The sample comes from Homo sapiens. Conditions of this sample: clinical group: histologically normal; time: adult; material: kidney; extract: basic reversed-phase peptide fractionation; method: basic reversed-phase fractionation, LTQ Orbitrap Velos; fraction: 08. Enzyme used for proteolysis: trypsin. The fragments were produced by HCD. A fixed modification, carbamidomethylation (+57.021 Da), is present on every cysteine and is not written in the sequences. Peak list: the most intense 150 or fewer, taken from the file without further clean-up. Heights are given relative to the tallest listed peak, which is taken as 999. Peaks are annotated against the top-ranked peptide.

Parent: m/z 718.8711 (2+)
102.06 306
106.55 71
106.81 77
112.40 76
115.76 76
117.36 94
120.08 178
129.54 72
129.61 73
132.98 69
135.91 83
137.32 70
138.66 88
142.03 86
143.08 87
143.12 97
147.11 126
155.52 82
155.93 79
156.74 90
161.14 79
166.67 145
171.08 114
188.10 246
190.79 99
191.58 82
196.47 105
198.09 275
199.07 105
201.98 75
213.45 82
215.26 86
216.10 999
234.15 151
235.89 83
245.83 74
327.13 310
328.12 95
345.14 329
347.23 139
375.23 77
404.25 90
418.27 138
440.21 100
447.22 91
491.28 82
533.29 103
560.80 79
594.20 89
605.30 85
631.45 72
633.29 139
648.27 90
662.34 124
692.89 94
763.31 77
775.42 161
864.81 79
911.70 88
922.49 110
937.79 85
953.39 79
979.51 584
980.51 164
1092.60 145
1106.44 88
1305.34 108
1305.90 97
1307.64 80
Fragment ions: y1+ = 147.11; y2+ = 234.15; y3+ = 347.23; y4+ = 418.27; y5+ = 533.29; y6+ = 662.34; y7+ = 775.42; y8+ = 922.49; y9+ = 979.51; y10+ = 1092.60; b2+ = 216.10; b3+ = 345.14; b2-H2O+ = 198.09; b2-NH3+ = 199.07; b3-H2O+ = 327.13; a2+ = 188.10; internal EIGF = 447.22; imm. E = 102.06; imm. F = 120.08; y9+ M+1 = 980.51
Best match: NTEIGFLQ[Deamidated]DALSK 0.99
Molecular formula: C63H101N15O23; Calculated monoisotopic mass: 1435.7195 Da; Error: +5.7 ppm; Matched intensity: 53%; Bonds covered: 11 of 12; Order taken from the database: N1-T2